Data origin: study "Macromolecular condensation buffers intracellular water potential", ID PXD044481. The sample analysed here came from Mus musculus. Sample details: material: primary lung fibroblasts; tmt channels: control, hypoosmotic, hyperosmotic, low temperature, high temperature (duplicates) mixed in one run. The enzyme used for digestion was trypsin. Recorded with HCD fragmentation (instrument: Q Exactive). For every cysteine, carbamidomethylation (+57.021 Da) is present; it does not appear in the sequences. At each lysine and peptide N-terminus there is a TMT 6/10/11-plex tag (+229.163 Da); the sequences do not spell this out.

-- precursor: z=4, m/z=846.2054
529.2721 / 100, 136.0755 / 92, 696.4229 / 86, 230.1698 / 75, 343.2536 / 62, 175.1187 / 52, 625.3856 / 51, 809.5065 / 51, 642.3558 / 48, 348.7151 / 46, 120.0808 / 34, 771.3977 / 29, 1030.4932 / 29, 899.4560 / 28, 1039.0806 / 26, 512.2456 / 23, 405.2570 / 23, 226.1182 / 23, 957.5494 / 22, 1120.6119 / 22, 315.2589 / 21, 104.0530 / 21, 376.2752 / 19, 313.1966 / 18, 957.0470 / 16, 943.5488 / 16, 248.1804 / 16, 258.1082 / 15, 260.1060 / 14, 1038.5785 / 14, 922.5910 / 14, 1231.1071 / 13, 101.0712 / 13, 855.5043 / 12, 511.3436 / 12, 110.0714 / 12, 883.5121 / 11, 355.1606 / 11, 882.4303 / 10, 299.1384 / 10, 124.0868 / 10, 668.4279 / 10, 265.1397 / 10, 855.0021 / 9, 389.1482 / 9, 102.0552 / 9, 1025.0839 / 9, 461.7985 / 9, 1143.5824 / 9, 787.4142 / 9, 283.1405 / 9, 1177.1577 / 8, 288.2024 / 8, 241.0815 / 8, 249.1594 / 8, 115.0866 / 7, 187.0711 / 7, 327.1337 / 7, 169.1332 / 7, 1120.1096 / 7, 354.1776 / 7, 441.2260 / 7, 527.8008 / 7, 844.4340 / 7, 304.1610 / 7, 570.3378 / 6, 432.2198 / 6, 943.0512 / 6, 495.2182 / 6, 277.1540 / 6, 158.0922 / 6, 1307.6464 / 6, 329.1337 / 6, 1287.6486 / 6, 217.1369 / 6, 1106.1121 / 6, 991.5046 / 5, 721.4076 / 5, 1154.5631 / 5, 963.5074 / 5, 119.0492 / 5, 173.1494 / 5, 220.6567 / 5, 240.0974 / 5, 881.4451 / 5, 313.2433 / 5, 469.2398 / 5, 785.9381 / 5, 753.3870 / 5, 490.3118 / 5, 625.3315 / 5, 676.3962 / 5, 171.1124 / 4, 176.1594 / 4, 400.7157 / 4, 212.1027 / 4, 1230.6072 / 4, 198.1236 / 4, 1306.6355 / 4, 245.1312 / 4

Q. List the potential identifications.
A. LPANALLGEENKGFYYLMQELPQER, 0.99

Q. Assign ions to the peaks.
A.
175.1187: y1+
304.1610: y2+
432.2198: y3+
529.2721: y4+
265.1397: y4++
642.3558: y5+
771.3977: y6+
899.4560: y7+
1030.4932: y8+
1143.5824: y9+
1306.6355: y10+
1230.6072: y18++
343.2536: b1+
511.3436: b3+
625.3856: b4+
696.4229: b5+
809.5065: b6+
922.5910: b7+
855.0021: b12++
883.5121: b13++
957.0470: b14++
1038.5785: b15++
1120.1096: b16++
158.0922: y1-NH3+
512.2456: y4-NH3+
625.3315: y5-NH3+
753.3870: y6-H2O+
881.4451: y7-H2O+
882.4303: y7-NH3+
441.2260: y7-H2O++
315.2589: a1+
668.4279: a5+
171.1124: LG internal
187.0711: GE internal
198.1236: PQ-CO internal
217.1369: LM-CO internal
226.1182: PQ internal
240.0974: QE-H2O internal
245.1312: LM internal
249.1594: YL-CO internal
258.1082: QE internal
260.1060: MQ internal
277.1540: YL internal
283.1405: PAN internal
299.1384: YY-CO internal
327.1337: YY internal
354.1776: PANA internal
355.1606: PQE internal
389.1482: MQE internal
676.3962: NKGF internal
101.0712: Imm-Q
102.0552: Imm-E
104.0530: Imm-M
120.0808: Imm-F
136.0755: Imm-Y
230.1698: intact tag
855.5043: b12++ iso1
957.5494: b14++ iso1
1039.0806: b15++ iso1
1307.6464: y10+ iso1

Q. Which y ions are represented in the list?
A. y1, y2, y3, y4, y5, y6, y7, y8, y9, y10 and y18.

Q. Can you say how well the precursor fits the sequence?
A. The calculated m/z comes out at 846.2034, for an error of +2.4 ppm.

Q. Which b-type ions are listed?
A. b1, b3, b4, b5, b6, b7, b12, b13, b14, b15 and b16.

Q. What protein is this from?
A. Long-chain specific acyl-CoA dehydrogenase, mitochondrial (Acadl, P51174), residues 268 to 292.